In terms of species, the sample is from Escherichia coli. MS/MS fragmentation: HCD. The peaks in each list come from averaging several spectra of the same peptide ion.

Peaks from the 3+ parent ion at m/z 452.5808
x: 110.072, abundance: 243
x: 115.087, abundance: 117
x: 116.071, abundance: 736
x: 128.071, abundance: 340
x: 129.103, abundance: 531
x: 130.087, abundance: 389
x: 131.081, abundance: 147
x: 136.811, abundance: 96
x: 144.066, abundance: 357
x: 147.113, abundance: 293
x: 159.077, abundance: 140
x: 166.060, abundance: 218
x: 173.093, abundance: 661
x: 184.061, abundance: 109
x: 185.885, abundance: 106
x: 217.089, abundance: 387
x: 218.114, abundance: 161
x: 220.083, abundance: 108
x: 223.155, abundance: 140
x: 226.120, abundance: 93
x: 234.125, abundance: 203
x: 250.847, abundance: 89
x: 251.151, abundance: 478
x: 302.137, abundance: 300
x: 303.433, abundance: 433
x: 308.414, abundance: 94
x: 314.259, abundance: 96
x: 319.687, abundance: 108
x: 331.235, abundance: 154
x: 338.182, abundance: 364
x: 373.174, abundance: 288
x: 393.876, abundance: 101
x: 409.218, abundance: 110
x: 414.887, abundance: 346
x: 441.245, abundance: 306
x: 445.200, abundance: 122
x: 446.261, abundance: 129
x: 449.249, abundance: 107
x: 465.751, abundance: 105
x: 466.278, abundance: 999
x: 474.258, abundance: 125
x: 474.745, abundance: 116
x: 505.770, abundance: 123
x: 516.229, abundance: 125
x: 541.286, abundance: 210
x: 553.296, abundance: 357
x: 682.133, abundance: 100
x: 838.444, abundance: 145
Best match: LHSAGQSTKDALK
Reliability: very strong
Modifications: none; Intensity explained: 32%; Backbone bonds with an ion: 7 of 12; Order not shown by the fragments: G5-K9, A11-L12
Explained peaks:
m/z 110.072: Imm-H
m/z 129.103: y1-18
m/z 130.087: y1-17
m/z 147.113: y1
m/z 223.155: a2
m/z 251.151: b2
m/z 331.235: y3
m/z 338.182: b3
m/z 409.218: b4
m/z 414.887: y12^3
m/z 446.261: y4
m/z 465.751: y9-17^2
m/z 474.258: y9^2
m/z 553.296: y11^2